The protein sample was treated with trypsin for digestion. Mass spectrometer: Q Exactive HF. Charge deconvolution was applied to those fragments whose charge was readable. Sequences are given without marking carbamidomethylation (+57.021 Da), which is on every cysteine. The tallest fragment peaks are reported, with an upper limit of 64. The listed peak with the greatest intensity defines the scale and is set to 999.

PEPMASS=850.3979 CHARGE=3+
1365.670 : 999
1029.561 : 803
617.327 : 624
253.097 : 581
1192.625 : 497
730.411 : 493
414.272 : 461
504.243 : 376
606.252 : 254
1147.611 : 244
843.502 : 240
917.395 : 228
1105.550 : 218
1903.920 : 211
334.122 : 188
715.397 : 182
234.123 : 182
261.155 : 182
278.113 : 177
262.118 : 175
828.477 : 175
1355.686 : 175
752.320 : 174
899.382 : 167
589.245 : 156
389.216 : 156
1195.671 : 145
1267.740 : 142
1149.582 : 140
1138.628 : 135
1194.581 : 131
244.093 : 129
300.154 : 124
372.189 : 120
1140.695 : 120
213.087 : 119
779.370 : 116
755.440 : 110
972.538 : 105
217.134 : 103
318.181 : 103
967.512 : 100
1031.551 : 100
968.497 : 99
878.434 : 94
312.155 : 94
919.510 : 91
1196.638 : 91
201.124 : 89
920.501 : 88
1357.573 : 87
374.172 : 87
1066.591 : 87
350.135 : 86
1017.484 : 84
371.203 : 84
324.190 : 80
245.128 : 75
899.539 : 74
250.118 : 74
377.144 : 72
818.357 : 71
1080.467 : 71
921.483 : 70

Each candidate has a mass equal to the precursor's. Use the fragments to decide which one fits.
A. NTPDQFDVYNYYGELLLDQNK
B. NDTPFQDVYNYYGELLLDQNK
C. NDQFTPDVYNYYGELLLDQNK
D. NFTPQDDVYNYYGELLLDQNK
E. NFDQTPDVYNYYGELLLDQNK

NFDQTPDVYNYYGELLLDQNK, labeled E. Matching b and y ions: 13 for A, 13 for B, 14 for C, 14 for D and 16 for E.

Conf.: near certain
Identified fragments: 1029.561 is y9+, 617.327 is y5+, 1192.625 is y10+, 730.411 is y6+, 504.243 is y4+, 606.252 is b5+, 843.502 is y7+, 917.395 is b8+, 234.123 is a2+, 261.155 is y2+, 278.113 is internal-YN, 262.118 is b2+, 1355.686 is y11+, 389.216 is y3+, 244.093 is internal-DQ, 300.154 is internal-GEL, 372.189 is y3-NH3+, 213.087 is internal-PD, 972.538 is y8+, 312.155 is internal-PDV, 1357.573 is b11+, 350.135 is internal-YGE, 371.203 is y3-H2O+, 250.118 is internal-YN-CO, 377.144 is b3+, 1080.467 is b9+